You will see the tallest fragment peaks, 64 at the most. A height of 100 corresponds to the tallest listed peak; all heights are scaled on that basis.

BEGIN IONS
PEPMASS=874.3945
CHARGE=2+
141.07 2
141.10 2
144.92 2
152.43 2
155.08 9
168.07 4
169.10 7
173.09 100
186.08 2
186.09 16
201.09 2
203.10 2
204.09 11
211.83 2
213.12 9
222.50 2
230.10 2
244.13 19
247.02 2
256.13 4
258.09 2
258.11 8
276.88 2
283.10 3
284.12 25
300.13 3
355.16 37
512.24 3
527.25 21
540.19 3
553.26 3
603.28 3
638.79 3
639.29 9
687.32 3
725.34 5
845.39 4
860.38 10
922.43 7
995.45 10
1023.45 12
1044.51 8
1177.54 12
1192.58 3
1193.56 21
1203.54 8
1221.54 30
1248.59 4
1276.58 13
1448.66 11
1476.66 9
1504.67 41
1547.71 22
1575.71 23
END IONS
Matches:
- ANNPC[+57.0215]FRYPTPGEAPG - 0.99
Modified residues: carbamidomethylation on C5 | Molecular formula: C76H110N22O24S | Calculated mass: 1746.7784 Da | Explained intensity: 82% | Bond coverage: 8 of 15 | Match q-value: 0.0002 | Species: Mus musculus | Measured neutral mass: 1746.774 Da
Marked peaks:
mz,ion
141.10,int(AP-CO)
155.08,y2-H2O
169.10,int(AP)
173.09,y2
186.09,b2
201.09,int(EA)
230.10,int(PC[+57.0215]-CO)
244.13,y3
256.13,int(TPG)
258.09,int(PC[+57.0215])
258.11,int(GEA)
283.10,b3-NH3
284.12,int(PGE)
300.13,b3
355.16,y4-H2O
527.25,y6
540.19,b5-NH3
553.26,int(PTPGEA)
725.34,y8
860.38,b7
995.45,a8
1023.45,b8
1044.51,y10
1193.56,a10
1203.54,b10-H2O
1221.54,b10
1448.66,y13
1476.66,a13
1504.67,b13
1547.71,a14
1575.71,b14

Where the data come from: Digestion: none; peptides measured without protease treatment. Spectra were acquired on Q Exactive.